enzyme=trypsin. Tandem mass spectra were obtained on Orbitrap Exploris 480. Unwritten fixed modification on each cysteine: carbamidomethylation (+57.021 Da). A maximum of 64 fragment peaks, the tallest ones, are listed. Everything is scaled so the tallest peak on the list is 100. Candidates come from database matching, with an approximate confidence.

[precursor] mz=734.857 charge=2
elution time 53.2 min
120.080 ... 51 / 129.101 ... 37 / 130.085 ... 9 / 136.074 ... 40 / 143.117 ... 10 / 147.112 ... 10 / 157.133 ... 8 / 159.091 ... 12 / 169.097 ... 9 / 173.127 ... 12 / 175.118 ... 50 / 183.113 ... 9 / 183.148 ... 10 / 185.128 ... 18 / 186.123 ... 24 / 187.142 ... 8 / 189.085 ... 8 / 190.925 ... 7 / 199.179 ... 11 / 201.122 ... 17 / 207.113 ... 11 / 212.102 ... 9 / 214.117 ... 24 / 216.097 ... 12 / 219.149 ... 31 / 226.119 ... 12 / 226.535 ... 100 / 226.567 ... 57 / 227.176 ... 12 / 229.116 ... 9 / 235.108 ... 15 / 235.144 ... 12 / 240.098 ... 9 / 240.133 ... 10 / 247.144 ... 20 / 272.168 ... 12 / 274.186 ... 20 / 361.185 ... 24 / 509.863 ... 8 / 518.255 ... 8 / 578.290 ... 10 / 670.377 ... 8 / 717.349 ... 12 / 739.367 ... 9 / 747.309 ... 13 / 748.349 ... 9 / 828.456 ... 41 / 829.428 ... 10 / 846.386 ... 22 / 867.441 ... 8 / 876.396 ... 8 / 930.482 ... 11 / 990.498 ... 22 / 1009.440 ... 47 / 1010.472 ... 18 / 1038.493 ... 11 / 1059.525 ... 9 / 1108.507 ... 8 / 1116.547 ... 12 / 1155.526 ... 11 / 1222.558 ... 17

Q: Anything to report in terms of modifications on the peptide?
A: Nope.

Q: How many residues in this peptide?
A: 12 residues in total.

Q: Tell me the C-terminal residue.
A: Arginine, R.

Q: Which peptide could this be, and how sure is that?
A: FVNVYVNDEDVR
Estimated confidence: 99%
Alternatives: none found

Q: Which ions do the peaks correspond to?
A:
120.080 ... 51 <imm F> / 129.101 ... 37 <n/a> / 130.085 ... 9 <n/a> / 136.074 ... 40 <imm Y> / 143.117 ... 10 <n/a> / 147.112 ... 10 <n/a> / 157.133 ... 8 <n/a> / 159.091 ... 12 <n/a> / 169.097 ... 9 <n/a> / 173.127 ... 12 <n/a> / 175.118 ... 50 <y1> / 183.113 ... 9 <n/a> / 183.148 ... 10 <n/a> / 185.128 ... 18 <n/a> / 186.123 ... 24 <n/a> / 187.142 ... 8 <n/a> / 189.085 ... 8 <n/a> / 190.925 ... 7 <n/a> / 199.179 ... 11 <n/a> / 201.122 ... 17 <n/a> / 207.113 ... 11 <n/a> / 212.102 ... 9 <n/a> / 214.117 ... 24 <n/a> / 216.097 ... 12 <n/a> / 219.149 ... 31 <a2> / 226.119 ... 12 <n/a> / 226.535 ... 100 <n/a> / 226.567 ... 57 <n/a> / 227.176 ... 12 <n/a> / 229.116 ... 9 <n/a> / 235.108 ... 15 <n/a> / 235.144 ... 12 <n/a> / 240.098 ... 9 <n/a> / 240.133 ... 10 <n/a> / 247.144 ... 20 <b2> / 272.168 ... 12 <n/a> / 274.186 ... 20 <y2> / 361.185 ... 24 <b3> / 509.863 ... 8 <n/a> / 518.255 ... 8 <y4> / 578.290 ... 10 <n/a> / 670.377 ... 8 <n/a> / 717.349 ... 12 <n/a> / 739.367 ... 9 <n/a> / 747.309 ... 13 <y6> / 748.349 ... 9 <n/a> / 828.456 ... 41 <n/a> / 829.428 ... 10 <n/a> / 846.386 ... 22 <y7> / 867.441 ... 8 <n/a> / 876.396 ... 8 <n/a> / 930.482 ... 11 <n/a> / 990.498 ... 22 <n/a> / 1009.440 ... 47 <y8> / 1010.472 ... 18 <n/a> / 1038.493 ... 11 <n/a> / 1059.525 ... 9 <n/a> / 1108.507 ... 8 <y9> / 1116.547 ... 12 <n/a> / 1155.526 ... 11 <n/a> / 1222.558 ... 17 <y10>

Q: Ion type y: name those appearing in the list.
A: y1, y2, y4, y6, y7, y8, y9 and y10.

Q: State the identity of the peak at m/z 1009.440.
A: The peak at m/z 1009.440 is assigned to y8, which represents the last 8 residues (YVNDEDVR), charge 1+.

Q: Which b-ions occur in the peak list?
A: b2 and b3.